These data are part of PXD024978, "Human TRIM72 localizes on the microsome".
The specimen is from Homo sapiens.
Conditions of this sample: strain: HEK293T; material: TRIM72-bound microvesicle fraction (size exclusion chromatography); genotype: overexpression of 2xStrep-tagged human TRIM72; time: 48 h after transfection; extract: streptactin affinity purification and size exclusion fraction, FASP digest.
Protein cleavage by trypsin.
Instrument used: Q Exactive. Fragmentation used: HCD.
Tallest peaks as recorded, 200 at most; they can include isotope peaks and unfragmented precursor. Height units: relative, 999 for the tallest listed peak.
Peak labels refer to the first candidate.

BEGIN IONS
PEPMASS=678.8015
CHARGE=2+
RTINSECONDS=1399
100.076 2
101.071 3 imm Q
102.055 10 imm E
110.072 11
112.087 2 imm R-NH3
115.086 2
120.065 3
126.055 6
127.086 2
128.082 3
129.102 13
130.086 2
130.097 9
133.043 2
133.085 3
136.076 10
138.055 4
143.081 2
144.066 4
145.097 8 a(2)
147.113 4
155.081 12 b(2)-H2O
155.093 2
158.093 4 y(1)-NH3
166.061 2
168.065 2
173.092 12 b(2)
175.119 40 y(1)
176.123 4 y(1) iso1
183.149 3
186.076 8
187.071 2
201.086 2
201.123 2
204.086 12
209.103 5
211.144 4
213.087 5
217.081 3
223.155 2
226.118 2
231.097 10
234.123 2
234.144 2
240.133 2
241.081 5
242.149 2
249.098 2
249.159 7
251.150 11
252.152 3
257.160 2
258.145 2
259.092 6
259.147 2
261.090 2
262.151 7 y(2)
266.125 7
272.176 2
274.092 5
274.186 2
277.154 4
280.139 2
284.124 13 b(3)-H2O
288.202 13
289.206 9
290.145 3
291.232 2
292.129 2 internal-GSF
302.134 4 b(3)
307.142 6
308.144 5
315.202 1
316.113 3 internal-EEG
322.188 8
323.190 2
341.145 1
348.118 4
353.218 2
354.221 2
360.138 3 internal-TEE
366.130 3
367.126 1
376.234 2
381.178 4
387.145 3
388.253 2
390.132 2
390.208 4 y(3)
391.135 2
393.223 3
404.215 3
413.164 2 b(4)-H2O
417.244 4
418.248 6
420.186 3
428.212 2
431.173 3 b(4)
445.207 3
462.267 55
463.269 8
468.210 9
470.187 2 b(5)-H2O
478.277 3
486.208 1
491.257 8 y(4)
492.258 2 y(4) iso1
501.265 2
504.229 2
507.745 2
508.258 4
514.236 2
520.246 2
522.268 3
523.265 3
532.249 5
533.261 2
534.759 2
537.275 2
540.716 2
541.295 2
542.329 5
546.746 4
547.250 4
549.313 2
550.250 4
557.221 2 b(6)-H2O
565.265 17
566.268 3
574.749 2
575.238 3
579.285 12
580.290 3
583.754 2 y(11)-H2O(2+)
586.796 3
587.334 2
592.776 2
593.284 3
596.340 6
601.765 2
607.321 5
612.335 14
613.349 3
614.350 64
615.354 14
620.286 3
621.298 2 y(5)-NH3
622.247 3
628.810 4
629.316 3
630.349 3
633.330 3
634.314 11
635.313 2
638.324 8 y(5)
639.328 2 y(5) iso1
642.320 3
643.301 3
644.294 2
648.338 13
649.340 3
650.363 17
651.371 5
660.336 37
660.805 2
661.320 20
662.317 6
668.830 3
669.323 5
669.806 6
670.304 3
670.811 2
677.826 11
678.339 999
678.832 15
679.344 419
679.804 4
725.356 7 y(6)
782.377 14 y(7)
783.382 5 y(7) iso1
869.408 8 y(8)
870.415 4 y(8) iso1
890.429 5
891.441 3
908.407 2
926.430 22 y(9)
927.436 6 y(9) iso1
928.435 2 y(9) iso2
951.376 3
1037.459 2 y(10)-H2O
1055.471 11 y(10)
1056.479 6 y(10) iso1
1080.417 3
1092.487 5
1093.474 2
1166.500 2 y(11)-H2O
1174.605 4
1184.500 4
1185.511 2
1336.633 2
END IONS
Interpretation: ATEEGSGSFTQSR
Est. probability: 0.99
Modifications: none
Theoretical neutral mass: 1355.5953 Da
Mass error: -5.1 ppm
Explained intensity: 10%
Protein's organism: Homo sapiens
Order not fixed by the main ion series: A1-T2